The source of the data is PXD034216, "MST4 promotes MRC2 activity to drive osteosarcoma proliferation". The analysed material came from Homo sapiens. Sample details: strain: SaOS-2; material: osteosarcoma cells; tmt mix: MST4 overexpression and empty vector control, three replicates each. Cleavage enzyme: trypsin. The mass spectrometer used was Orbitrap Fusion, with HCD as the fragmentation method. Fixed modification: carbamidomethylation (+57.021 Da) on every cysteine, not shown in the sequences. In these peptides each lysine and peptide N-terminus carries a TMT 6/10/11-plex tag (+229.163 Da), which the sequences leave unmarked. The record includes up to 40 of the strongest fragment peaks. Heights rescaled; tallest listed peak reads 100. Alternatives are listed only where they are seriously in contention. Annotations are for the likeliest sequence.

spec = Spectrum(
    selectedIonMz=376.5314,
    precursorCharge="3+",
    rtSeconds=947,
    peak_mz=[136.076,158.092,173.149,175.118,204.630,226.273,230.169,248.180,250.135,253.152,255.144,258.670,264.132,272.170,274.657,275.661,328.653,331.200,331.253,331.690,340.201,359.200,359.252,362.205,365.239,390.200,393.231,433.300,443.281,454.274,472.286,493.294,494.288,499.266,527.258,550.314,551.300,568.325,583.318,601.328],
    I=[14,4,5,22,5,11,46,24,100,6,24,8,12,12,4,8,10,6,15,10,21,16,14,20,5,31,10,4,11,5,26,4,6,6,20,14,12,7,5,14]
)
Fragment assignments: 175.118 y1 +R; 272.170 y2 +P; 359.200 y3 +S; 472.286 y4 +L; 601.328 y5 +E; 390.200 b1 +C; 527.258 b2 +H; 264.132 b2^2; 328.653 b3^2 +E; 158.092 y1-17; 255.144 y2-17; 454.274 y4-18; 583.318 y5-18; 362.205 a1; 499.266 a2; 230.169 whole tag
Best candidate: CHELSPR
Assignment confidence: 99%
Modified residues: only the fixed ones
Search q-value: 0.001
From protein: Testin (TES, Q9UGI8)